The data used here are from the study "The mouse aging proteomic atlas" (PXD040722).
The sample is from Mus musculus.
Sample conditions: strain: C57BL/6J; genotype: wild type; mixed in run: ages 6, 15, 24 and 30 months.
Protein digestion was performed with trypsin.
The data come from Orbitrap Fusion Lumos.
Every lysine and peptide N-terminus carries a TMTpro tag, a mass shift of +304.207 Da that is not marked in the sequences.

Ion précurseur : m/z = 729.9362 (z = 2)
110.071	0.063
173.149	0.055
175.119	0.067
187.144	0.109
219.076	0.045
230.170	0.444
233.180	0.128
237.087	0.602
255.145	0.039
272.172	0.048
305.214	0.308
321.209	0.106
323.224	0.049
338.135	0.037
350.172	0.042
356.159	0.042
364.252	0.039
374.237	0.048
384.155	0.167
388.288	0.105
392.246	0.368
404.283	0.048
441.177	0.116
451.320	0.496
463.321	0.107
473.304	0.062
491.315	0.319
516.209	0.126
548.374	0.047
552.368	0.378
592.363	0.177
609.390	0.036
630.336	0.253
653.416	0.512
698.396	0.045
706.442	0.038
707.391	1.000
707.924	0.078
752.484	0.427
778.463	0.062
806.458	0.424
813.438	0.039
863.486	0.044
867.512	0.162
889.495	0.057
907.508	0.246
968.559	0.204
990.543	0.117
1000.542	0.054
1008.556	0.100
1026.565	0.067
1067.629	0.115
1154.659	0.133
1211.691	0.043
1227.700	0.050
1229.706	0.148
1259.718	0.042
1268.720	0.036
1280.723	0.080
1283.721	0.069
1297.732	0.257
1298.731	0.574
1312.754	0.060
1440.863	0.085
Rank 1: SVTDVTTK
Confidence: very strong
PTMs: only the fixed ones | Molecular formula: C51[13C]14H113N11[15N]4O21 | Calculated monoisotopic mass: 1457.8587 Da | Explained intensity: 54% | Source protein: DnaJ homolog subfamily C member 1 (Dnajc1, Q61712) | Residues: 361-368 | Neutral mass: 1457.858 Da | Order taken from the database: none
Annotation: cleaved tag 305.214, a(1) 364.252, b(1) 392.246, y(1) 451.320, a(2) 463.321, b(2)-H2O 473.304, b(2) 491.315, y(2) 552.368, b(3) 592.363, y(3) 653.416, b(4) 707.391, y(4) 752.484, a(5) 778.463, b(5) 806.458, y(5) 867.512, b(6)-H2O 889.495, b(6) 907.508, y(6) 968.559, b(7)-H2O 990.543, b(7) 1008.556, y(7) 1067.629